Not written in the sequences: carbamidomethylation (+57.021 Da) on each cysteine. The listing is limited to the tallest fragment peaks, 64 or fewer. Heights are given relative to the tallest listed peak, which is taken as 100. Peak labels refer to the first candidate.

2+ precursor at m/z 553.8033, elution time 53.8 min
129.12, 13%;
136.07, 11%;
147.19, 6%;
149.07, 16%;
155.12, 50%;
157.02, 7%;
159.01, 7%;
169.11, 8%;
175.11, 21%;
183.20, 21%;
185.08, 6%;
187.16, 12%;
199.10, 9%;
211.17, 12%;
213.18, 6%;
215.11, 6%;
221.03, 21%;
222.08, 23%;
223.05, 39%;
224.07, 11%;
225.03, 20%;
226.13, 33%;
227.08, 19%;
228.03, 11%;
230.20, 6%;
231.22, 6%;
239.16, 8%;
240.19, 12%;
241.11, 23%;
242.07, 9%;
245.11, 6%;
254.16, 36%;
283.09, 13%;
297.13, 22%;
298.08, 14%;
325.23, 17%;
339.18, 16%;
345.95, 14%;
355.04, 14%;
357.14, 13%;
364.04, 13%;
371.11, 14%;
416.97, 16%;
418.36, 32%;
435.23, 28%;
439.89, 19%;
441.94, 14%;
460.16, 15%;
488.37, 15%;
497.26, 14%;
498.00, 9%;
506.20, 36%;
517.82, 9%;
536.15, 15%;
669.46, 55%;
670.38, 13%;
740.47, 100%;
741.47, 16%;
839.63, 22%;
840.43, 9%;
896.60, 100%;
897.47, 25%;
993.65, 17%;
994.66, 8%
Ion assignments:
y6	740.47
y8	896.60
y5	669.46
y4	506.20
y3	435.23
y8 M+1	897.47
y7	839.63
a2	183.20
y1	175.11
y9	993.65
y6 M+1	741.47
y4-H2O	488.37
y5 M+1	670.38
a3	240.19
b2	211.17
imm(Y)	136.07
y7 M+1	840.43
y9 M+1	994.66
y1-H2O	157.02
Proposed sequence: LPGVAYAPYR
How sure: confident, 99%
Alternative assignments: nothing close
Elemental formula: C53H79N13O13
Theoretical neutral mass: 1105.5920 Da
Intensity explained: 43%
Bonds covered: 8 of 9
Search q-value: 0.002
Organism: Fusarium oxysporum
Observed mass: 1105.592 Da
Order not shown by the fragments: P8-Y9

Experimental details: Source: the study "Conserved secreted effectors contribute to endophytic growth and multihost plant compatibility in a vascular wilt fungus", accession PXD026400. Derived from Fusarium oxysporum f. sp. lycopersici 4287. Experimental condition: strain: 4287; extract: secreted proteins, 3 kDa cutoff concentrate, in-gel trypsin digest. Proteins were proteolysed with trypsin. Instrument of acquisition: LTQ Orbitrap Elite. Fragment masses are of low resolution, good to about 0.5 m/z.